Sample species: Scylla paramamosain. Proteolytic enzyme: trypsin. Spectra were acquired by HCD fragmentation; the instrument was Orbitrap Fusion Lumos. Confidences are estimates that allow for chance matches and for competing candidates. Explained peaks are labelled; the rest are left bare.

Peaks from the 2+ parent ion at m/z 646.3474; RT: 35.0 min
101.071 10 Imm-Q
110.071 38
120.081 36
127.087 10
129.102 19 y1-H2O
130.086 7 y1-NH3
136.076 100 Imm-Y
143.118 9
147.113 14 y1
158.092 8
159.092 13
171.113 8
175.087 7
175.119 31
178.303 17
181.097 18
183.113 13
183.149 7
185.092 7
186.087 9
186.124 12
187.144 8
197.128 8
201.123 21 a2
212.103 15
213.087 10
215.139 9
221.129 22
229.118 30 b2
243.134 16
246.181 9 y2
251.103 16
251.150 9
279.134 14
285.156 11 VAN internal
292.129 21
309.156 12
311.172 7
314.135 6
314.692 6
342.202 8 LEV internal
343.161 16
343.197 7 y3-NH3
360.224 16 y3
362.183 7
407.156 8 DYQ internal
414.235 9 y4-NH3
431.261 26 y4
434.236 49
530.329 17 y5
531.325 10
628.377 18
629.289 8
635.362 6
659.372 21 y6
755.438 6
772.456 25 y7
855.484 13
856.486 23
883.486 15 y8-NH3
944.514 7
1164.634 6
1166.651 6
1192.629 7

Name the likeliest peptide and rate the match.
{"LDYQLEVANVK": 0.99}

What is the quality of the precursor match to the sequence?
Theoretical m/z 646.3483; mass error -1.3 ppm.